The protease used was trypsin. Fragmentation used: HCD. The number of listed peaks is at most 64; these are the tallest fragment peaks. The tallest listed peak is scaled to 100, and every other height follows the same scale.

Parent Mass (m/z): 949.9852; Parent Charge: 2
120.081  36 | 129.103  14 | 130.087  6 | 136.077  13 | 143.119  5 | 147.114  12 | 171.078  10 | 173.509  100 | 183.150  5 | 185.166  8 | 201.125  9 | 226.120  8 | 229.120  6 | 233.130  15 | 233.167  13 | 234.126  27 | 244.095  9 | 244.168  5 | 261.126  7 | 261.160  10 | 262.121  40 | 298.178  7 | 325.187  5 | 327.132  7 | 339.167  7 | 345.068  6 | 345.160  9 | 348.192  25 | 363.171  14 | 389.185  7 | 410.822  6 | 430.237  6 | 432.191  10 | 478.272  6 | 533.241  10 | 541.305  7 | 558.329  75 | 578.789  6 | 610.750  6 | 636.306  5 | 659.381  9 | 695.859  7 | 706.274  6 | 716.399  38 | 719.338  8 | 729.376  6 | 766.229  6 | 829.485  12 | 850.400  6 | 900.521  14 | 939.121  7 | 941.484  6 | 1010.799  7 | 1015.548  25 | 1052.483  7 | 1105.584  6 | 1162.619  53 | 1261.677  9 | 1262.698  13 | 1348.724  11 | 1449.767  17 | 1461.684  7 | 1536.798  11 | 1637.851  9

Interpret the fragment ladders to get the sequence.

The 2+ precursor at m/z 949.9852 corresponds to a neutral mass of 1897.956 Da.

y ions, from the C-terminus, starting at water plus a proton (19.018):
y1 147.114: +128.096 = K
y2 261.160: +114.046 = N
y3 348.192: +87.032 = S
y5 558.329: +210.137 = a gap (could be L/I + P, in either order)
y6 659.381: +101.052 = T
y7 716.399: +57.018 = G
y8 829.485: +113.086 = L/I
y9 900.521: +71.036 = A
y10 1015.548: +115.027 = D
y11 1162.619: +147.071 = F
y12 1261.677: +99.058 = V
y13 1348.724: +87.047 = S
y14 1449.767: +101.043 = T
y15 1536.798: +87.031 = S
y16 1637.851: +101.053 = T
Interval from the last y ion to the full peptide (MH+): 261.11 = a gap (could be F + N, in either order)

Stepping through the b ions from the N-terminus, beginning from a proton (1.007):
b2 262.121: +261.114 = a gap (could be F + N, in either order)
b3 363.171: +101.050 = T

That gives {261.114}TSTSVFDALGT{210.137}SNK; these steps do not settle the rest. Read L as L or I.

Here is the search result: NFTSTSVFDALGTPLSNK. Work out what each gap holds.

261.114 Da is NF, whose residues add up to 261.111.
210.137 Da is PL, whose residues add up to 210.137.
Calculated mass 1897.942 Da; observed 1897.956 Da.

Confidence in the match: confident, 99%
Fragment assignments:
120.081,imm(F)
129.103,y1-H2O
130.087,y1-NH3
147.114,y1
201.125,internal-LS
234.126,a2
261.160,y2
262.121,b2
298.178,internal-PLS
345.160,b3-H2O
348.192,y3
363.171,b3
432.191,b4-H2O
533.241,b5-H2O
541.305,y5-NH3
558.329,y5
659.381,y6
716.399,y7
719.338,b7-H2O
829.485,y8
900.521,y9
1015.548,y10
1052.483,b10-H2O
1162.619,y11
1261.677,y12
1348.724,y13
1449.767,y14
1536.798,y15
1637.851,y16